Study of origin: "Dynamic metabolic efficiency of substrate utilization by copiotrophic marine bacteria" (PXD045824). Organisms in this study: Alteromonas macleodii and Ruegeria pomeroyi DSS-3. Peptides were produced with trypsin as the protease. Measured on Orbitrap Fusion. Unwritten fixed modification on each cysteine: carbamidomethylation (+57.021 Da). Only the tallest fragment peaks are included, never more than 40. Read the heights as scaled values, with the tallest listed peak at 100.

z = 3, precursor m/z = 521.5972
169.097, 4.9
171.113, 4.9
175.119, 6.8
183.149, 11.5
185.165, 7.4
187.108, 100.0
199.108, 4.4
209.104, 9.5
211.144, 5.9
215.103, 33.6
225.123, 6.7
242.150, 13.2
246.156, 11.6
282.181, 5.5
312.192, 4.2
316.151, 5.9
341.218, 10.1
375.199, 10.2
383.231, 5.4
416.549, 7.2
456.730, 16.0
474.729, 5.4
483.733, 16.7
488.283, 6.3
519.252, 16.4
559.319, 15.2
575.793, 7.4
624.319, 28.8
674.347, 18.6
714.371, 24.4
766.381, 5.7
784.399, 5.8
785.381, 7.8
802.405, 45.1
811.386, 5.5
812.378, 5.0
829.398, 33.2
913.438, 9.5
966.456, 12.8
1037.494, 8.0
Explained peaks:
341.218: y(3) +PPK
171.113: y(3)++
714.371: y(6) +GCR
829.398: y(7) +N[Deamidated]
966.456: y(8) +H
483.733: y(8)++
1037.494: y(9) +A
519.252: y(9)++
575.793: y(10)++ +I
624.319: y(11)++ +P
416.549: y(11)+++
215.103: b(2) +DV
316.151: b(3) +T
812.378: y(7)-NH3
187.108: a(2)
183.149: int(PI-CO)
199.108: int(TP)
209.104: int(AH)
211.144: int(PI)
282.181: int(PIA)
312.192: int(TPI)
383.231: int(TPIA)
Rank 1: DVTPIAHN[Deamidated]GCRPPK, very high
PTMs: deamidation on N8
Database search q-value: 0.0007
Measured neutral mass: 1561.770 Da
Residues the ladder does not order: D1-V2, G9-R11, P12-K14